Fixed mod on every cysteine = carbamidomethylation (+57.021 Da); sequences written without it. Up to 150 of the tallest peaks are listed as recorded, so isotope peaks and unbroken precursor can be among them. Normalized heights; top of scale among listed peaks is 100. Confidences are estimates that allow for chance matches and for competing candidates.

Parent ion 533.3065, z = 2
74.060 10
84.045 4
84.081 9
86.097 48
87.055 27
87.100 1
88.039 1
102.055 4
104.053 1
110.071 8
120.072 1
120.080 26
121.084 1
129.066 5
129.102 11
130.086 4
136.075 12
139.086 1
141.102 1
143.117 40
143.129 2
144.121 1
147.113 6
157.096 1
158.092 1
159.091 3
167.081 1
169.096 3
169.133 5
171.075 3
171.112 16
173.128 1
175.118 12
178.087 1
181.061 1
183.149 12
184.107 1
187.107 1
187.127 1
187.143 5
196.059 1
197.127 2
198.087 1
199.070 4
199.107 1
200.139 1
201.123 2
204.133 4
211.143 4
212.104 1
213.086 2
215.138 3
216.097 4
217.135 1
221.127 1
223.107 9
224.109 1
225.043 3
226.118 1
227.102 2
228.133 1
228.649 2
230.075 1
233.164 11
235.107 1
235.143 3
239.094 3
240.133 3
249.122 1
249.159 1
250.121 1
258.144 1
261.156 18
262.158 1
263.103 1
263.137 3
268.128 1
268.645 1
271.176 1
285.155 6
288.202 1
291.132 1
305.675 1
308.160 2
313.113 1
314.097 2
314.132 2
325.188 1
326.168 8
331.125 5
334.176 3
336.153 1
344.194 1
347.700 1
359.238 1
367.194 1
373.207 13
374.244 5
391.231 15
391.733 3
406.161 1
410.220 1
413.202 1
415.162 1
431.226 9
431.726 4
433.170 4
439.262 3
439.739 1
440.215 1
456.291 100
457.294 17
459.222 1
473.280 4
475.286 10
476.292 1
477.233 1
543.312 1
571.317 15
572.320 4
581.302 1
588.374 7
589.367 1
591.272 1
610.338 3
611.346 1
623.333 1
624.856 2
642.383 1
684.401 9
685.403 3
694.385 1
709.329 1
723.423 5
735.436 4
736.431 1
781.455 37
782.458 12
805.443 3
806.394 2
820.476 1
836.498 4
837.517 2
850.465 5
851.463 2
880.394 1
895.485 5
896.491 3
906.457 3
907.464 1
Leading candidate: GLNPLDPAIR
Confidence: high, 99%
Molecular formula: C47H80N14O14 | Calculated monoisotopic mass: 1064.5978 Da | Precursor mass error: +0.6 ppm | Backbone bonds with an ion: 8 of 9 | Measured neutral mass: 1064.598 Da
Matched peaks: 175.12 (y1); 288.20 (y2); 359.24 (y3); 456.29 (y4); 571.32 (y5); 684.40 (y6); 781.46 (y7); 391.23 (y7^2); 171.11 (b2); 285.16 (b3); 158.09 (y1-17); 271.18 (y2-17); 439.26 (y4-17); 439.74 (y8-17^2); 268.13 (b3-17); 143.12 (a2); 141.10 (int PA-28); 169.10 (int PA); 183.15 (int PL-28); 184.11 (int NP-28); 200.14 (int LN-28); 211.14 (int PL); 212.10 (int NP); 213.09 (int DP); 228.13 (int LN); 325.19 (int LNP); 326.17 (int PLD); 440.22 (int NPLD); 86.10 (imm L/I); 87.06 (imm N); 88.04 (imm D); 87.10 (imm L/I isotope); 144.12 (a2 isotope); 391.73 (y7^2 isotope); 457.29 (y4 isotope); 572.32 (y5 isotope); 685.40 (y6 isotope); 782.46 (y7 isotope)
Another precursor seems to contribute: TNDFLTIGGK (2+), giving 147.11 (y1); 204.13 (y2); 216.10 (b2); 261.16 (y3); 331.13 (b3); 475.29 (y5); 591.27 (b5); 735.44 (y7); 850.47 (y8)

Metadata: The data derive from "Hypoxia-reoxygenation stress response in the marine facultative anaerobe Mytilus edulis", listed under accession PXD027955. Biological source: Mytilus edulis. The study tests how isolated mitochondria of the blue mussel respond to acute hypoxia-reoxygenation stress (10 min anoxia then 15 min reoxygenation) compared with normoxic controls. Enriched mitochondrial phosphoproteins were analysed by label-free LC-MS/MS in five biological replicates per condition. Sample conditions: material: digestive gland mitochondria; extract: phosphoprotein enrichment; treatment: normoxic control. The peptides come from proteins digested with trypsin. Data acquired on Q Exactive.